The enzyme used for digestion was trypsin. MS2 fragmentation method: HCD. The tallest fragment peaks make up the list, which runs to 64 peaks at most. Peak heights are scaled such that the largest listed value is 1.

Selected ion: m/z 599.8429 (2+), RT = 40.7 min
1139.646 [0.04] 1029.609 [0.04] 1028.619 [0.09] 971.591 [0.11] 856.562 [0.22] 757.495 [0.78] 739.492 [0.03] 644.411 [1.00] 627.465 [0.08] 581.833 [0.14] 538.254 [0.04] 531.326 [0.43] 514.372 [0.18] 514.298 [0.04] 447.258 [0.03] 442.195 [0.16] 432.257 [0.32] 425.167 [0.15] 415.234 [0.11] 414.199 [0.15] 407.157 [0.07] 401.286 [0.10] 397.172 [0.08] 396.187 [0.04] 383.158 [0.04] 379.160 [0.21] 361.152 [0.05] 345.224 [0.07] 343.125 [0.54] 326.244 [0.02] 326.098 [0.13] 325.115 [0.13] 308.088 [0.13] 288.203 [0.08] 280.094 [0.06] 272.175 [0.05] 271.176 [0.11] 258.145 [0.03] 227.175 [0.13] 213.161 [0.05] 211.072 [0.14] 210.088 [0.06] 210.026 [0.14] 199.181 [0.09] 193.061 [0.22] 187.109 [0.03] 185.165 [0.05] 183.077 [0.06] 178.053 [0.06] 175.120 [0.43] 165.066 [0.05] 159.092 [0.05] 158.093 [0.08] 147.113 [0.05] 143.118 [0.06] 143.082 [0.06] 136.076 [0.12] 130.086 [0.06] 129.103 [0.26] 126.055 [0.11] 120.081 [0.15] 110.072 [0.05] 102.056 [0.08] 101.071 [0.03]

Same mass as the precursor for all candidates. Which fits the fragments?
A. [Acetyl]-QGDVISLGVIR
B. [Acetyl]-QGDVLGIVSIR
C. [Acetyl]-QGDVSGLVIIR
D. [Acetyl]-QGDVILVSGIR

[Acetyl]-QGDVILVSGIR, choice D.

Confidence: 99%
Matched peaks: 175.120 -> y1 +R, 288.203 -> y2 +I, 345.224 -> y3 +G, 432.257 -> y4 +S, 531.326 -> y5 +V, 644.411 -> y6 +L, 757.495 -> y7 +I, 856.562 -> y8 +V, 971.591 -> y9 +D, 1028.619 -> y10 +G, 343.125 -> b3 +[Acetyl]-QGD, 442.195 -> b4 +V, 158.093 -> y1-NH3, 271.176 -> y2-NH3, 415.234 -> y4-NH3, 514.298 -> y5-NH3, 210.088 -> b2-H2O, 211.072 -> b2-NH3, 325.115 -> b3-H2O, 326.098 -> b3-NH3, 425.167 -> b4-NH3, 538.254 -> b5-NH3, 143.082 -> a1, 414.199 -> a4, 185.165 -> int VI-CO, 187.109 -> int VS, 199.181 -> int IL-CO, 213.161 -> int VI, 227.175 -> int IL, 258.145 -> int SGI, 326.244 -> int VIL, 101.071 -> Imm-Q